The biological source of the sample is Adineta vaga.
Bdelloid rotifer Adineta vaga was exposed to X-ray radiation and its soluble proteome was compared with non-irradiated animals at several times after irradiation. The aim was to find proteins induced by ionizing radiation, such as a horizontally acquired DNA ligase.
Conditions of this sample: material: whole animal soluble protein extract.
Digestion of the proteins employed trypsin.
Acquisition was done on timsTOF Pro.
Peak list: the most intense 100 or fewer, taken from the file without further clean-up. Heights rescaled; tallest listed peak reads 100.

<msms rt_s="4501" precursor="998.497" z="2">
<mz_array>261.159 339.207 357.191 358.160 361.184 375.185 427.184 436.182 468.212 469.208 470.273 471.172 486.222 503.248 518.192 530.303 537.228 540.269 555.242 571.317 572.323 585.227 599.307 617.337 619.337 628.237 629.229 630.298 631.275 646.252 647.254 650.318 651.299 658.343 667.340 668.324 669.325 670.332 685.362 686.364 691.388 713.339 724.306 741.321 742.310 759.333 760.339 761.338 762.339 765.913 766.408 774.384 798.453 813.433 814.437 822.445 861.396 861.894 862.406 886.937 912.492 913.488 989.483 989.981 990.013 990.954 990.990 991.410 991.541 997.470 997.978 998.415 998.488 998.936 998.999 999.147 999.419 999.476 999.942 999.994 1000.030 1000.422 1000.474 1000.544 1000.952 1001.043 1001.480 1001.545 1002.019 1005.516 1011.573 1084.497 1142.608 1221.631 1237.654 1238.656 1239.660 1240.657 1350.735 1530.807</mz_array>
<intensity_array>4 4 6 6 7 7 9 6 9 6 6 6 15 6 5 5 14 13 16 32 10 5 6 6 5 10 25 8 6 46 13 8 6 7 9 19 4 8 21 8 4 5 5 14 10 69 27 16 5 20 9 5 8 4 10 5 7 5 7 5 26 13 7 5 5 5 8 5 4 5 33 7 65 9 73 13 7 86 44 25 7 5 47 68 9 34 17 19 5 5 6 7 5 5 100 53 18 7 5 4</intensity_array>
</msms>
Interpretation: EDLQC(+57.02)IPEVNINPLGER (0.99)
Modifications: carbamidomethylation on C5
Formula: C84H138N24O30S
Calculated monoisotopic mass: 1994.9731 Da
Share of listed intensity explained: 42%
Backbone bonds with an ion: 10 of 16
Observed mass: 1994.979 Da
Fragment matches: 361.184 y3, 571.317 y5, 685.362 y6, 798.453 y7, 912.492 y8, 1011.573 y9, 1237.654 y11, 619.337 y11^2+, 1350.735 y12, 358.160 b3, 486.222 b4, 646.252 b5, 759.333 b6, 1084.497 b9, 667.340 y6-H2O, 668.324 y6-NH3, 468.212 b4-H2O, 628.237 b5-H2O, 629.229 b5-NH3, 741.321 b6-H2O, 742.310 b6-NH3, 989.483 precursor-H2O^2+, 572.323 y5 13C, 647.254 b5 13C, 669.325 y6-NH3 13C, 686.364 y6 13C, 760.339 b6 13C, 761.338 b6 13C2, 762.339 b6 13C3, 913.488 y8 13C, 989.981 precursor-H2O^2+ 13C, 1238.656 y11 13C, 1239.660 y11 13C2, 1240.657 y11 13C3